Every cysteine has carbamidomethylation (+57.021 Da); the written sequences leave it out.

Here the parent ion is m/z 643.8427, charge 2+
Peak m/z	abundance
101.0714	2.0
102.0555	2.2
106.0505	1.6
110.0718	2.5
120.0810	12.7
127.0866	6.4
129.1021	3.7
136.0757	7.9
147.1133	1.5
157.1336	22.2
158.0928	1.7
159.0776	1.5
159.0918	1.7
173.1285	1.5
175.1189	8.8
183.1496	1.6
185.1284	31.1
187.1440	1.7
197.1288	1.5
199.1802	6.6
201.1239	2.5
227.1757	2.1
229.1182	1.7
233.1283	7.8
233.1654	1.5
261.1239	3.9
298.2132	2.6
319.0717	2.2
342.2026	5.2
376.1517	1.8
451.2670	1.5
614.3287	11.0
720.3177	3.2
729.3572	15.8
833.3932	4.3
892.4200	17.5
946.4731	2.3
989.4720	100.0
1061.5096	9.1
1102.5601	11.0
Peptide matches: {"AILPYDYYLR": 0.99}
Precursor error: +0.1 ppm; Cleavages seen: 7 of 9; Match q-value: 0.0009; Organism: Pseudomonas aeruginosa; Neutral mass: 1285.671 Da; Residues the ladder does not order: A1-I2, Y8-L9
Peak labels: 136.0757 = imm(Y) | 157.1336 = a2 | 158.0928 = y1-NH3 | 175.1189 = y1 | 185.1284 = b2 | 199.1802 = internal-IL-CO | 227.1757 = internal-IL | 233.1283 = internal-PY-CO | 261.1239 = internal-PY | 298.2132 = b3 | 376.1517 = internal-PYD | 451.2670 = y3 | 614.3287 = y4 | 729.3572 = y5 | 892.4200 = y6 | 989.4720 = y7 | 1102.5601 = y8

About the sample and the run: Biological source: Pseudomonas aeruginosa BWHPSA046. Recorded for this sample: strain: PAO1; material: total cell lysate; extract: streptavidin enrichment of desthiobiotin-clicked proteins. Protease used: trypsin. Instrument: Q Exactive Plus. Note that fragments of known charge are reported as if singly charged.